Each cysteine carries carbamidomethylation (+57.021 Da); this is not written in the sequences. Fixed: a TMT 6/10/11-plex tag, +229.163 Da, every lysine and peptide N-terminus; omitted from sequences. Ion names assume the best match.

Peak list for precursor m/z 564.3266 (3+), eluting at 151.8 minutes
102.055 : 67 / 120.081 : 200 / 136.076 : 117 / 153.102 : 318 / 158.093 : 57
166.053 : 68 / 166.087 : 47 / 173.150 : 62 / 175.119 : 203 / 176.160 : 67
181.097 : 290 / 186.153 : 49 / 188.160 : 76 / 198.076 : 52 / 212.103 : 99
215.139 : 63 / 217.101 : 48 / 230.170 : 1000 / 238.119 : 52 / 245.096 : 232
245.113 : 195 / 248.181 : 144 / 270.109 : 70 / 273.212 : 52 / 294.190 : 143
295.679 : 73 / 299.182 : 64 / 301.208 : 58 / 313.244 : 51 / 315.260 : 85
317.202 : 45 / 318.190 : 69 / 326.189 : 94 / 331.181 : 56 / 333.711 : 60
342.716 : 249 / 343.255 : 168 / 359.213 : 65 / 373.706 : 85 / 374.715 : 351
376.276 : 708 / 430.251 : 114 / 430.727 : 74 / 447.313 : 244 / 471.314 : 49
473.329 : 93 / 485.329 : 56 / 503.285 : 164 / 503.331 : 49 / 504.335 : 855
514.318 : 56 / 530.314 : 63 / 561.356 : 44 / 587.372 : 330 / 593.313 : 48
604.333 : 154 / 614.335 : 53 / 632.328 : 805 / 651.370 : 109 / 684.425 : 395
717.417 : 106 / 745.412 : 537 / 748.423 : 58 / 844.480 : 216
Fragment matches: y1 +K 376.276 | y2 +A 447.313 | y3 +G 504.335 | y4 +M(ox) 651.370 | y4²⁺ 326.189 | y5 +P 748.423 | y5²⁺ 374.715 | b1 +L 343.255 | b2 +C 503.285 | b3 +E 632.328 | b4 +I 745.412 | b5 +V 844.480 | y4-CH4SO 587.372 | y4-CH4SO²⁺ 294.190 | y5-CH4SO 684.425 | y5-CH4SO²⁺ 342.716 | a1 315.260 | a3 604.333 | a4 717.417 | int PM(ox)-CO 217.101 | int PM(ox) 245.096 | imm(E) 102.055 | cleaved tag 230.170
Possible peptides: {"LCEIVVPM(ox)GAK": "firm"}
Modified residues: oxidation on M8; Precursor error: +1.0 ppm; Intensity explained: 66%; Cleavages seen: 10 of 10; Observed mass: 1689.958 Da; Residues the ladder does not order: none

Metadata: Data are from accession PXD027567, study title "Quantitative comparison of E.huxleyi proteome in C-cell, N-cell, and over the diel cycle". Origin (species): Emiliania huxleyi. Proteolytic enzyme: trypsin. Measured on Q Exactive HF (HCD).